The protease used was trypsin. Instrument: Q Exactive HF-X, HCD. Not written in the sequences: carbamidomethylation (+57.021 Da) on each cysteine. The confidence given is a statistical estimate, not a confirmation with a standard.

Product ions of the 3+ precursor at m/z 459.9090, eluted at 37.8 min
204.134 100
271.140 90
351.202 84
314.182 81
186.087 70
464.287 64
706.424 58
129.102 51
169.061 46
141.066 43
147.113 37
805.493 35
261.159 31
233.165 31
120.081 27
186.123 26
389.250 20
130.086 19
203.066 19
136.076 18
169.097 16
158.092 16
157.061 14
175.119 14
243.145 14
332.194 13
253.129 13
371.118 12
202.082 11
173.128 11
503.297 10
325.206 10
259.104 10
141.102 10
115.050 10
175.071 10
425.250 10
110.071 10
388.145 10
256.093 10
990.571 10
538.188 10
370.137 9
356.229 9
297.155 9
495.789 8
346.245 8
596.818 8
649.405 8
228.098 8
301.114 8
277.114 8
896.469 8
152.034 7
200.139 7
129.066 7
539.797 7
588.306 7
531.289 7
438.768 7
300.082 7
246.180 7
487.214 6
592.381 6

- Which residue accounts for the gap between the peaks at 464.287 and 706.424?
  The residue matching the gap of 242.137 is lysine (K) with a diglycine remnant of ubiquitin, residue mass 242.138.

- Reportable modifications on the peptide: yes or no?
  Yes; a diglycine remnant of ubiquitin on K8.

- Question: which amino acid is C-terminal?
  Lysine, K.

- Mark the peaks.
  147.113  y1
204.134  y2
351.202  y3
464.287  y4
706.424  y5
805.493  y6
990.571  y8
495.789  y8^2+
596.818  y10^2+
186.087  b2
388.145  b4
129.102  y1-H2O
130.086  y1-NH3
186.123  y2-H2O
588.306  y10-NH3^2+
169.061  b2-NH3
256.093  b3-NH3
370.137  b4-H2O
371.118  b4-NH3
158.092  a2
175.071  SD-CO internal
202.082  NS internal
203.066  SD internal
233.165  LF-CO internal
261.159  LF internal
301.114  DGQ internal
356.229  K[+114.0429]L internal
503.297  K[+114.0429]LF internal
120.081  F immonium

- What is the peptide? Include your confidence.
  ANSDGQVK[+114.0429]LFGK - high

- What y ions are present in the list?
  y1, y2, y3, y4, y5, y6, y8 and y10.

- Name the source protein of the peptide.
  40s ribosomal protein s5-1 (A0A0F7SQ88), residues 17 to 28.

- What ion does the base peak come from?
  m/z: 204.134 | Ion: y2 | Description: the last 2 residues (GK), charge 1+

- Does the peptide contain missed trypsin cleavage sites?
  The peptide contains none.